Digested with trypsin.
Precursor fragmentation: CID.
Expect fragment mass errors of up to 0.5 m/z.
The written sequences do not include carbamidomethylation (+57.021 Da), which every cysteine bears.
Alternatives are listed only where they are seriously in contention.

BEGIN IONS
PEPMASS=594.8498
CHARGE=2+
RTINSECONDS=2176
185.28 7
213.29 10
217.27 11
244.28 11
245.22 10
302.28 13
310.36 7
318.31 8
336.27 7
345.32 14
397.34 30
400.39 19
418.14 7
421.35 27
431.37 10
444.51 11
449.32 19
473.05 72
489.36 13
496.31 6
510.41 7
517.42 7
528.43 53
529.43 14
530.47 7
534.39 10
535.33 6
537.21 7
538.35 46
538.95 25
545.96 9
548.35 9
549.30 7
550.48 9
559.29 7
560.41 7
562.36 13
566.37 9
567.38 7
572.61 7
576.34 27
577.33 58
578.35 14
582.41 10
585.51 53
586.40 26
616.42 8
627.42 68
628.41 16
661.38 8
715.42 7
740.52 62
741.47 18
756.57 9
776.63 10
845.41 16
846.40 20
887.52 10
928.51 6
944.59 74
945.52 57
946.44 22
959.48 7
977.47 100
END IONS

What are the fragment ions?
244.28 is y2, 400.39 is y3, 528.43 is y4, 627.42 is y5, 740.52 is y6, 887.52 is y7, 444.51 is y7²⁺, 944.59 is y8, 473.05 is y8²⁺, 538.35 is y9²⁺, 302.28 is b3, 449.32 is b4, 562.36 is b5, 661.38 is b6, 510.41 is y4-H2O, 928.51 is b8-NH3, 217.27 is a2, 421.35 is a4, 534.39 is a5, 585.51 is p-H2O²⁺, 529.43 is y4 isotope, 628.41 is y5 isotope, 741.47 is y6 isotope

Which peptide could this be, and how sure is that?
1. IMGFLVQRPK - 0.99

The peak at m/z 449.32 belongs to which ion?
The peak at m/z 449.32 belongs to b4, i.e. the first 4 residues (IMGF), charge 1+.